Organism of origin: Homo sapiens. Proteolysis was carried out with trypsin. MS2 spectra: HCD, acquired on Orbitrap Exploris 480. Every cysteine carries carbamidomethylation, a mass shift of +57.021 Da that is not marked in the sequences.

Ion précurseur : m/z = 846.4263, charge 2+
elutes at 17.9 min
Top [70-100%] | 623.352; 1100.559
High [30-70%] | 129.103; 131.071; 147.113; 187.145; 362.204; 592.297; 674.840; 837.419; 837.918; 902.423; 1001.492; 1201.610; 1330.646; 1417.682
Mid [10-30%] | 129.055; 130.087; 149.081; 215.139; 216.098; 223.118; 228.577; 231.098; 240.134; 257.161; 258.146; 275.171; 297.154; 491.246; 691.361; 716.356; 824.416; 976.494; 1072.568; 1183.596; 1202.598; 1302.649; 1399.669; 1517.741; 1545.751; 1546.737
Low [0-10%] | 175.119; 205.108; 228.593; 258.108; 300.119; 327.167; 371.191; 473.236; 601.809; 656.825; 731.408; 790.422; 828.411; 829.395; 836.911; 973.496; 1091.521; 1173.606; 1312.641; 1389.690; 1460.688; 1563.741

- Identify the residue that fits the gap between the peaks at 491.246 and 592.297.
  Spacing 101.051 -> threonine (T), residue mass 101.048.

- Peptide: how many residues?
  A total of 15 residues.

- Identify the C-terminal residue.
  Lysine (K)

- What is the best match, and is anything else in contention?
  TIETRN(deam)GEVVTESQK
Estimated confidence: 99%

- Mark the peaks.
  129.103	y1-H2O
130.087	y1-NH3
147.113	y1
187.145	a2
215.139	b2
216.098	int SQ
231.098	int ET
257.161	y2-H2O
258.146	y2-NH3
275.171	y2
362.204	y3
473.236	y4-H2O
491.246	y4
592.297	y5
656.825	b12-H2O++
674.840	y12++
691.361	y6
716.356	b6
837.419	precursor-H2O++
837.918	precursor-NH3++
902.423	b8
973.496	a9
976.494	y9
1001.492	b9
1072.568	a10
1091.521	y10
1100.559	b10
1173.606	a11
1183.596	b11-H2O
1201.610	b11
1302.649	a12
1312.641	b12-H2O
1330.646	b12
1389.690	a13
1399.669	b13-H2O
1417.682	b13
1460.688	y13-NH3
1517.741	a14
1545.751	b14

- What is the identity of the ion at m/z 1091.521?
  The annotation at m/z 1091.521 is y10, which stands for the last 10 residues (NGEVVTESQK), charge 1+.

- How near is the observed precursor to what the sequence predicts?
  Computed m/z 846.4260, giving +0.4 ppm error.